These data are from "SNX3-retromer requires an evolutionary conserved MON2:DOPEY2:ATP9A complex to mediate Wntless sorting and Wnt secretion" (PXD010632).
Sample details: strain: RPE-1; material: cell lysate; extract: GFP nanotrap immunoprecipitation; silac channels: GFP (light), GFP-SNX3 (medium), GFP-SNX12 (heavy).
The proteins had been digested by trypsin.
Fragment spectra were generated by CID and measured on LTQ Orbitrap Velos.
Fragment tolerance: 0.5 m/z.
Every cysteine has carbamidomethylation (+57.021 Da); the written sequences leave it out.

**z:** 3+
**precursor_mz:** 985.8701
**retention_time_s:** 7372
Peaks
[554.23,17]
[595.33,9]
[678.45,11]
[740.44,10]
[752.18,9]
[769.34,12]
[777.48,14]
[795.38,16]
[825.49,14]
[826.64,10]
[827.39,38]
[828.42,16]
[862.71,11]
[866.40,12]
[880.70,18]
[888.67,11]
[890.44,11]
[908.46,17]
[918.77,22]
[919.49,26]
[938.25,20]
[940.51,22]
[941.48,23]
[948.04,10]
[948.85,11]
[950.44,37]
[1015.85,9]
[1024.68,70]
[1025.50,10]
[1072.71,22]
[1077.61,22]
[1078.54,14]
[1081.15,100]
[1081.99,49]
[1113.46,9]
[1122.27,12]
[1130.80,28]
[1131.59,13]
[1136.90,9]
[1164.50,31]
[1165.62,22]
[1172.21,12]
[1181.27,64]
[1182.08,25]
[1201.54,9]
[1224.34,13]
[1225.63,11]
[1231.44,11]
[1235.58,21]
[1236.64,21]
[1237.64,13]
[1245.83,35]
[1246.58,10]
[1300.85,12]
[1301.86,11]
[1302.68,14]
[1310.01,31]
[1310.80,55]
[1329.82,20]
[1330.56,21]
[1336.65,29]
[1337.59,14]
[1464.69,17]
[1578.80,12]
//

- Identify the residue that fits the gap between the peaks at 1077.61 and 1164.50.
  Gap: 86.89 | Match: serine (S) | Residue mass: 87.03

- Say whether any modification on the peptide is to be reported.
  Yes. To report: a heavy SILAC label on K3 and a heavy SILAC label on R27.

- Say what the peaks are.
  740.44 is y6 | 827.39 is y7 | 940.51 is y8 | 1077.61 is y9 | 1164.50 is y10 | 1235.58 is y11 | 1336.65 is y12 | 1464.69 is y13 | 1024.68 is y19(2+) | 1081.15 is y20(2+) | 1130.80 is y21(2+) | 1181.27 is y22(2+) | 1245.83 is y23(2+) | 1310.01 is y24(2+) | 595.33 is b5 | 795.38 is b7 | 908.46 is b8 | 1329.82 is b25(2+) | 777.48 is b7-H2O | 890.44 is b8-H2O | 828.42 is y7 iso1 | 1078.54 is y9 iso1 | 1165.62 is y10 iso1 | 1337.59 is y12 iso1

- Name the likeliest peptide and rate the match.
  LSK(+8)EETVLATVQALQTASHLSQQADLR(+10) (confident)

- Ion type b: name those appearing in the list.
  b5, b7, b8 and b25.